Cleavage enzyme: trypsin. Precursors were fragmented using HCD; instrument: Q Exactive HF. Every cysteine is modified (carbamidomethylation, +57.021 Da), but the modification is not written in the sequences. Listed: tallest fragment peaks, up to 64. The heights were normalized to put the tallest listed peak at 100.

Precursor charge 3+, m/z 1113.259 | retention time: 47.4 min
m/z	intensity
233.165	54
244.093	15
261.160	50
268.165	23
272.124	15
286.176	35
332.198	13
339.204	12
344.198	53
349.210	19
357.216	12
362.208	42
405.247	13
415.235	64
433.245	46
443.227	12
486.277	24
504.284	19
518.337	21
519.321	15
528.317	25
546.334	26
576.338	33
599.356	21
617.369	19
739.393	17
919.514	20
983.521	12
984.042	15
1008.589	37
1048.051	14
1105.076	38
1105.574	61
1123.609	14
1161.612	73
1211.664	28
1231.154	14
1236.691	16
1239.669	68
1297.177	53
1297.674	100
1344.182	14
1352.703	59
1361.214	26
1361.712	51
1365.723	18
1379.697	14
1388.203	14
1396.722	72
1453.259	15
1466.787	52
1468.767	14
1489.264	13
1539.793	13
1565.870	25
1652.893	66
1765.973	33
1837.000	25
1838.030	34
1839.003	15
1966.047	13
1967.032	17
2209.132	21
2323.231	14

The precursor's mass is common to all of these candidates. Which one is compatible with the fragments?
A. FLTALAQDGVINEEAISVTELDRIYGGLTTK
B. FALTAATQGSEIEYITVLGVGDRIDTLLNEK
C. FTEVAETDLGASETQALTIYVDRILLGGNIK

A, sequence FLTALAQDGVINEEAISVTELDRIYGGLTTK. Count the b and y ions that match: 29 for A, 6 for B and 1 for C.

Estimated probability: 99%
Annotation: 349.21 [y3]; 519.32 [y5]; 576.34 [y6]; 739.39 [y7]; 1008.59 [y9]; 1123.61 [y10]; 1236.69 [y11]; 1365.72 [y12]; 1466.79 [y13]; 1565.87 [y14]; 1652.89 [y15]; 1765.97 [y16]; 1837.00 [y17]; 1966.05 [y18]; 983.52 [y18^2]; 1048.05 [y19^2]; 2209.13 [y20]; 1105.08 [y20^2]; 1161.61 [y21^2]; 1239.67 [y23^2]; 1297.18 [y24^2]; 1361.21 [y25^2]; 1396.72 [y26^2]; 1453.26 [y27^2]; 261.16 [b2]; 362.21 [b3]; 433.25 [b4]; 546.33 [b5]; 617.37 [b6]; 1231.15 [y23-NH3^2]; 1352.70 [y25-NH3^2]; 1388.20 [y26-NH3^2]; 344.20 [b3-H2O]; 415.24 [b4-H2O]; 528.32 [b5-H2O]; 599.36 [b6-H2O]; 233.17 [a2]; 405.25 [a4]; 518.34 [a5]; 244.09 [QD internal]; 268.17 [LTA-H2O internal]; 272.12 [DGV internal]; 286.18 [LTA internal]; 357.22 [TALA internal]; 1105.57 [y20^2 isotope]; 1297.67 [y24^2 isotope]; 1361.71 [y25^2 isotope]